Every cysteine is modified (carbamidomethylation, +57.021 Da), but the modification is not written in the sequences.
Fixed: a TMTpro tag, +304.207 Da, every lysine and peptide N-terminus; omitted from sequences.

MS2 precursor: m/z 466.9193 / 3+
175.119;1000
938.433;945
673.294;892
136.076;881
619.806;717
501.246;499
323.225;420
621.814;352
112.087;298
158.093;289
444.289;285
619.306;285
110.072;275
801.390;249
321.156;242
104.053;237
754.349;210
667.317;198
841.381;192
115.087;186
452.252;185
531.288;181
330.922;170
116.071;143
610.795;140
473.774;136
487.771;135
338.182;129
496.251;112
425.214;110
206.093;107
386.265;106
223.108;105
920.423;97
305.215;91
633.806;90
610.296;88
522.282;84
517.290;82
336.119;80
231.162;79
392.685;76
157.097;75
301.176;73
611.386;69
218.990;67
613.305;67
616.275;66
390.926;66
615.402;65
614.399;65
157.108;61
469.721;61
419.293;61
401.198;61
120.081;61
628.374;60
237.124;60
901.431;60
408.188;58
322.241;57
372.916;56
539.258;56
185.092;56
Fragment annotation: y1 +R = 175.119, y2 +Y = 338.182, y3 +S = 425.214, y4 +A = 496.251, y5 +N = 610.296, y6 +G = 667.317, y7 +S = 754.349, y8 +S = 841.381, y9 +P = 938.433, y9^2 = 469.721, b1^2 +R = 231.162, b6^2 = 452.252, b7^2 +A = 487.771, b8^2 +S = 531.288, y1-H2O = 157.108, y1-NH3 = 158.093, y2-NH3 = 321.156, y3-NH3 = 408.188, y9-H2O = 920.423, b3-NH3 = 628.374, b8-H2O^2 = 522.282, int. PS-CO = 157.097, int. PS = 185.092, Imm-R-NH3 = 112.087, Imm-Y = 136.076, intact tag = 305.215
Peptide: RPSSGNASYR
Confidence: near certain, 99%
Other candidates: n/a
Modified residues: only the fixed ones
Formula: C52[13C]7H96N18[15N]2O19
Error: +1.8 ppm
Explained intensity: 47%
Residues whose order the peaks leave open: none

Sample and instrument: Cells lysed in strong lysis buffer, trypsin digestion, TMT labelling, glycopeptide enrichment with phenylboronic acid beads (glyco proteome), off-line pre-fractionation, nano-LC-MS/MS on Orbitrap (Q Exactive Plus / Exploris 480). The digest was prepared with trypsin. Method used for fragmentation: HCD.